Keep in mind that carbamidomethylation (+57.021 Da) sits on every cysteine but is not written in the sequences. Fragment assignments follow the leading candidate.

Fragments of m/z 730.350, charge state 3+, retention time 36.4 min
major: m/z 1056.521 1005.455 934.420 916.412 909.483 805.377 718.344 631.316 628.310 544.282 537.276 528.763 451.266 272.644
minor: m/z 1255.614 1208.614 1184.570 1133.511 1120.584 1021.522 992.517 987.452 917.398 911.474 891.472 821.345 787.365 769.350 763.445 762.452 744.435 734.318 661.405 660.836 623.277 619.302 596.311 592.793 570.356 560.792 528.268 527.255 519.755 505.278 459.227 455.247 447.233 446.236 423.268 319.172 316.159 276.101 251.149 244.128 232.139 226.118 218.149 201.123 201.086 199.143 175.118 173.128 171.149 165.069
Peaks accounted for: 175.118 y1, 232.139 y2, 319.172 y3, 447.233 y4, 544.282 y5, 272.644 y5++, 631.316 y6, 316.159 y6++, 718.344 y7, 805.377 y8, 934.420 y9, 1005.455 y10, 1133.511 y11, 201.123 b2, 451.266 b4, 661.405 b6, 762.452 b7, 909.483 b8, 455.247 b8++, 1056.521 b9, 528.763 b9++, 1184.570 b10, 592.793 b10++, 1255.614 b11, 628.310 b11++, 527.255 y5-NH3, 787.365 y8-H2O, 916.412 y9-H2O, 917.398 y9-NH3, 987.452 y10-H2O, 744.435 b7-H2O, 891.472 b8-H2O, 446.236 b8-H2O++, 992.517 b9-CH4SO, 519.755 b9-H2O++, 1120.584 b10-CH4SO, 619.302 b11-H2O++, 173.128 a2, 423.268 a4, 201.086 internal AE, 226.118 internal PQ, 251.149 internal IH, 276.101 internal M(ox)Q, 459.227 internal PLTM(ox), 734.318 internal PLTM(ox)M(ox)Q
Top hit: SLIHPLTM(ox)M(ox)QAESSSPQSGR
Assignment confidence: 0.99
Molecular formula: C89H149N27O33S2 | Share of listed intensity explained: 85% | Bonds covered: 16 of 19 | Protein: Protein tilB homolog (100118264, A0A7M7LJ51) | Residues: 139-158 | Protein's organism: Nasonia vitripennis

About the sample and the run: Source organism: Nasonia vitripennis. The sample was digested using trypsin. The experiment used Q Exactive HF as its mass spectrometer.